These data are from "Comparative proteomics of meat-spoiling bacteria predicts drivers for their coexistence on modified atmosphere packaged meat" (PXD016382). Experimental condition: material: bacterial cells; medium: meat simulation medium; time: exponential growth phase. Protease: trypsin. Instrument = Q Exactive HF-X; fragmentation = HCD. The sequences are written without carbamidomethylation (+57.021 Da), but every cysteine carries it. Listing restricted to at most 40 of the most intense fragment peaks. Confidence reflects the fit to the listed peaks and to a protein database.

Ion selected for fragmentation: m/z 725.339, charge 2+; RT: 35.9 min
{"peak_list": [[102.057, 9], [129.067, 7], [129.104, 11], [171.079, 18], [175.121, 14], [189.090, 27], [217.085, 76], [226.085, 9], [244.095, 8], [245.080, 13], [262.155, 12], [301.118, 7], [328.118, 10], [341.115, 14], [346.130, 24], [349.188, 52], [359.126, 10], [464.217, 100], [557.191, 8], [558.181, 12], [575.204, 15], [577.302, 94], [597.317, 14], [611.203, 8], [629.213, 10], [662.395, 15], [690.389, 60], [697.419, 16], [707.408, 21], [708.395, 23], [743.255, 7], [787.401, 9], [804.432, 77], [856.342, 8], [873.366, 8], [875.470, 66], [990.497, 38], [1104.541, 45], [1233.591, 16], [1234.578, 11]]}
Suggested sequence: TDENDANLIDSSR, confident, 99%
Mods: none
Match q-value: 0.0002
Residues the ladder does not order: T1-D2
Fragment annotation: immonium E = 102.057 | y1 = 175.121 | a2 = 189.090 | b2 = 217.085 | int EN-H2O = 226.085 | int EN = 244.095 | int DE = 245.080 | y2 = 262.155 | int NDA = 301.118 | b3-H2O = 328.118 | int DEN-H2O = 341.115 | b3 = 346.130 | y3 = 349.188 | int DEN = 359.126 | y4 = 464.217 | b5-H2O = 557.191 | b5-NH3 = 558.181 | b5 = 575.204 | y5 = 577.302 | b6-NH3 = 629.213 | y6 = 690.389 | b7-NH3 = 743.255 | y7-NH3 = 787.401 | y7 = 804.432 | b8-NH3 = 856.342 | b8 = 873.366 | y8 = 875.470 | y9 = 990.497 | y10 = 1104.541 | y11 = 1233.591